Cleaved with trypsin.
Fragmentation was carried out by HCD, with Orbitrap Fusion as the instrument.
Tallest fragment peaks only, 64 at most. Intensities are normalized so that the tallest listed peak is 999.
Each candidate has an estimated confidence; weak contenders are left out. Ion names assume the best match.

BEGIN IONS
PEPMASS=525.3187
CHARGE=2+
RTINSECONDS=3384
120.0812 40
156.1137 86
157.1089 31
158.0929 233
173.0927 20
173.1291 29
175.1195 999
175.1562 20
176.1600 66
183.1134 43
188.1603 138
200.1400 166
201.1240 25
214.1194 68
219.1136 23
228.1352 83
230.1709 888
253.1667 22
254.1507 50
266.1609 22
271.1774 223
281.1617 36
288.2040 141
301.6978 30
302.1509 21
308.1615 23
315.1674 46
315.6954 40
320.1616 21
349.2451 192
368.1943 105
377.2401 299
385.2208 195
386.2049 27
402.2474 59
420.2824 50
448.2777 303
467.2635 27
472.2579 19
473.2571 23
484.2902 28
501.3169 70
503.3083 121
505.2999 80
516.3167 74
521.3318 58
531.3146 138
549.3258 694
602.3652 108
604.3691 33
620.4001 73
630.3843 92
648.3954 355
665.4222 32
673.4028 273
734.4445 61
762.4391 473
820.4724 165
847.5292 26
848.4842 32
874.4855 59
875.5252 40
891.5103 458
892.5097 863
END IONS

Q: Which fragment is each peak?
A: 120.0812 (imm F); 157.1089 (y1-18); 158.0929 (y1-17); 173.0927 (internal-AT); 173.1291 (internal-TV-28); 175.1195 (y1); 183.1134 (internal-TV-18); 200.1400 (internal-NL-28); 201.1240 (internal-TV); 214.1194 (internal-VN); 228.1352 (internal-NL); 230.1709 (cleaved tag); 271.1774 (y2-17); 288.2040 (y2); 315.1674 (internal-TVN); 349.2451 (a1); 377.2401 (b1); 385.2208 (y3-17); 386.2049 (internal-ATVN); 402.2474 (y3); 420.2824 (a2); 448.2777 (b2); 484.2902 (y4-17); 501.3169 (y4); 516.3167 (parent-18^2+); 521.3318 (a3); 531.3146 (b3-18); 549.3258 (b3); 602.3652 (y5); 620.4001 (a4); 630.3843 (b4-18); 648.3954 (b4); 673.4028 (y6); 734.4445 (a5); 762.4391 (b5); 847.5292 (a6); 875.5252 (b6)

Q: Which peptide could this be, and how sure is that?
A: [TMT6plex]-FATVNLR [very strong, 99%]

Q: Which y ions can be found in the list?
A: y1, y2, y3, y4, y5 and y6.